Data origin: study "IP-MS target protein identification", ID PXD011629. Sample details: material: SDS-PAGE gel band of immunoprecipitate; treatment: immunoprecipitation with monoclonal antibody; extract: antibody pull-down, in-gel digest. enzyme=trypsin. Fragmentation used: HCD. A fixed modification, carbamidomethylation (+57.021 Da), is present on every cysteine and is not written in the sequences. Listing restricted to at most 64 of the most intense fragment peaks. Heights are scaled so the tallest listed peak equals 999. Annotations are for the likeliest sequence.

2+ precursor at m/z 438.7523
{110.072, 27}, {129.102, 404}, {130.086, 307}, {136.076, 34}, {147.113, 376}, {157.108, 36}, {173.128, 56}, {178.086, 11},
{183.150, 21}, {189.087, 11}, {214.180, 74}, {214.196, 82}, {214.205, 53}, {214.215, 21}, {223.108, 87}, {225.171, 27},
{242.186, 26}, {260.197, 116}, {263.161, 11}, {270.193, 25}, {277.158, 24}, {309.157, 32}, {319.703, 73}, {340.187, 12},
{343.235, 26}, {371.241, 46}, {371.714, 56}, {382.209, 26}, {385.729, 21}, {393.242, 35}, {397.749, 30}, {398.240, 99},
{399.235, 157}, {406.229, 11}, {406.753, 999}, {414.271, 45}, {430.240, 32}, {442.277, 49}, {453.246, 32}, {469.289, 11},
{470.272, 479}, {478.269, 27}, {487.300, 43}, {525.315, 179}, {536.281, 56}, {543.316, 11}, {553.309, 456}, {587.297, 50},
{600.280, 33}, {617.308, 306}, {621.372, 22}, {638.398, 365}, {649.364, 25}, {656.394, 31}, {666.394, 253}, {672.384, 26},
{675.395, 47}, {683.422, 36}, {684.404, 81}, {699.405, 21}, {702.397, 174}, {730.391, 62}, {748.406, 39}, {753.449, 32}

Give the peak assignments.
147.113 -> y1 | 260.197 -> y2 | 478.269 -> y4 | 270.193 -> b2 | 399.235 -> b3 | 470.272 -> b4 | 617.308 -> b5 | 309.157 -> b5 2+ | 730.391 -> b6 | 129.102 -> y1-H2O | 130.086 -> y1-NH3 | 242.186 -> y2-H2O | 343.235 -> y3-CH4SO | 414.271 -> y4-CH4SO | 543.316 -> y5-CH4SO | 656.394 -> y6-CH4SO | 382.209 -> b3-NH3 | 453.246 -> b4-NH3 | 553.309 -> b5-CH4SO | 600.280 -> b5-NH3 | 666.394 -> b6-CH4SO | 371.241 -> a3 | 442.277 -> a4 | 702.397 -> a6 | 406.753 -> precursor-CH4SO 2+ | 430.240 -> precursor-NH3 2+

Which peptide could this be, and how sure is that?
RLEAM(ox)LK
Confidence in the match: firm, 99%

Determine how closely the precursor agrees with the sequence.
m/z (calc) = 438.7522; error = +0.2 ppm.

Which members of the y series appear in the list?
y1, y2 and y4.

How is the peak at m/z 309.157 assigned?
m/z 309.157, ion b5 2+, the first 5 residues (RLEAM), charge 2+.

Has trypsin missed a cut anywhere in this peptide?
Number missed: 1, directly after R1.